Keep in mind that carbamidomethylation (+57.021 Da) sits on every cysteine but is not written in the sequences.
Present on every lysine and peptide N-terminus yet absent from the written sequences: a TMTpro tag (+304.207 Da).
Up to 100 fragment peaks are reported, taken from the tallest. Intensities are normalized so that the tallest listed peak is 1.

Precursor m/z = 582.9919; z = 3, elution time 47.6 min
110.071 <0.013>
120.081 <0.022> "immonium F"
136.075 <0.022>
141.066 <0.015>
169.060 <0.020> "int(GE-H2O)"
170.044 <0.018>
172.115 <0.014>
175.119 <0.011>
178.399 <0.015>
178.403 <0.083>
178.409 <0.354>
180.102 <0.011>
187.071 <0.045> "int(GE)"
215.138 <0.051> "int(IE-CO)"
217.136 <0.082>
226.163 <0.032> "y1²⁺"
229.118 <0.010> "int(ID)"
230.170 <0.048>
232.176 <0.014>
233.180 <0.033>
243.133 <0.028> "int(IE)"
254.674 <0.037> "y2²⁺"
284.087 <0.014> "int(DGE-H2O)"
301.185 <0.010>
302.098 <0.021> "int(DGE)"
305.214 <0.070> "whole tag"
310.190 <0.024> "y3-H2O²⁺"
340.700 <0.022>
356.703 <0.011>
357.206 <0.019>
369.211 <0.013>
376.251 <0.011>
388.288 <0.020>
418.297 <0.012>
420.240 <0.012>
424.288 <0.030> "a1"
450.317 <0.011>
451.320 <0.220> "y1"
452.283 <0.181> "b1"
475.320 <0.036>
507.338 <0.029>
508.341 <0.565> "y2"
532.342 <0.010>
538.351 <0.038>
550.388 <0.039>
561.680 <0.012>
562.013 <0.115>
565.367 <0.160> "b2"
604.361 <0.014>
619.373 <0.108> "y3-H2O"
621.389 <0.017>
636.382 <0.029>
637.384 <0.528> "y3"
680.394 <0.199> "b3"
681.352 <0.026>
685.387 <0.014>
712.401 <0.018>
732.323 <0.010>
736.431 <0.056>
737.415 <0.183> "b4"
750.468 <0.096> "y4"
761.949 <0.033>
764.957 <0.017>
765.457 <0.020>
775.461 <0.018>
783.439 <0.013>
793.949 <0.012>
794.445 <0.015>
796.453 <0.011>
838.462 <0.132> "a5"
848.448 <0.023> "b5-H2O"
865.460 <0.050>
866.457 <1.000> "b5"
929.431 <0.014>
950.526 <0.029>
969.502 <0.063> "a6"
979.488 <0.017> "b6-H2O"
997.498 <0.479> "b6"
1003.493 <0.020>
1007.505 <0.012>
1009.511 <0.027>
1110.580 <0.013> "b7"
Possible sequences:
- FIDGEMIEGK (99%)
Modifications: only the fixed ones; Precursor mass error: +1.1 ppm; Explained intensity: 73%; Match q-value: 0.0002; Species: Homo sapiens; Neutral mass: 1745.954 Da

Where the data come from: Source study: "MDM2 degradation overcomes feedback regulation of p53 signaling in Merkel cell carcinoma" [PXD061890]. Taxonomy: Homo sapiens. Proteins were proteolysed with trypsin. For these measurements the instrument was Orbitrap Fusion Lumos and fragmentation was done by HCD.